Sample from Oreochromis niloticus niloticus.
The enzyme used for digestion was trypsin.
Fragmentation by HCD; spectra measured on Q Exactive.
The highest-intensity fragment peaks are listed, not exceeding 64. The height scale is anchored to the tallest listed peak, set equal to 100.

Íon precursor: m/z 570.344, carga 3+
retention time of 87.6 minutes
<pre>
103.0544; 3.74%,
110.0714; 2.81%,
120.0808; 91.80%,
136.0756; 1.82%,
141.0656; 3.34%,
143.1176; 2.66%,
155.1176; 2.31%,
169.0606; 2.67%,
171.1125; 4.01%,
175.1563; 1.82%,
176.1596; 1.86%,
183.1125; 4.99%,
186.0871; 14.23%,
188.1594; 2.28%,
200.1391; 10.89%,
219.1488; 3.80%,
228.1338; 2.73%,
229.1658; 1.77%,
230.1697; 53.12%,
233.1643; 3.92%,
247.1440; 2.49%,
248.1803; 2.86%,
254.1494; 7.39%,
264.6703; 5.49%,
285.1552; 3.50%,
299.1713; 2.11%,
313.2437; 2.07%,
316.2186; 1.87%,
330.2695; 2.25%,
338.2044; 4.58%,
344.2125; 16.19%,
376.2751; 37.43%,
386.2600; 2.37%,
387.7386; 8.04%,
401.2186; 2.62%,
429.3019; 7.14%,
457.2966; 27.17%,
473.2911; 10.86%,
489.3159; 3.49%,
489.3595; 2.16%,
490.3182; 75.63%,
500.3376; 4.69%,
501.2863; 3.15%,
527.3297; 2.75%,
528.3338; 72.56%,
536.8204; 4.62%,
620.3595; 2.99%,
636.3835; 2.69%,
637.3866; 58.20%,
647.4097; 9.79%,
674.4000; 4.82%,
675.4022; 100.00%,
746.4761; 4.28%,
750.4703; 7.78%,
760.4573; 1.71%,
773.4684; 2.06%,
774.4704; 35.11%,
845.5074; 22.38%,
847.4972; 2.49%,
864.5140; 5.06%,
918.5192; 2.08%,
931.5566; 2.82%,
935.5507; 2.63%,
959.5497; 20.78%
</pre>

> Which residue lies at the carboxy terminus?
That is lysine (K).

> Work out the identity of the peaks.
ion	m/z
b4	675.4022
F immonium	120.0808
y2	490.3182
b3	528.3338
y3	637.3866
tag ion	230.1697
y1	376.2751
b5	774.4704
b2	457.2966
b6	845.5074
b7	959.5497
b1	344.2125
internal AN	186.0871
internal NL-CO	200.1391
y2-NH3	473.2911
a4	647.4097
y4	750.4703
a2	429.3019
y5	864.5140
a3	500.3376
a5	746.4761
internal VA	171.1125
internal FV-CO	219.1488
internal VAN	285.1552
y3-NH3	620.3595
a7	931.5566
internal NL	228.1338
internal VA-CO	143.1176
y6	935.5507
internal FV	247.1440
internal ANL	299.1713
y6-NH3	918.5192
a1	316.2186

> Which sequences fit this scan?
(tmt)-NLAFVANLFNK(tmt) - high, 99%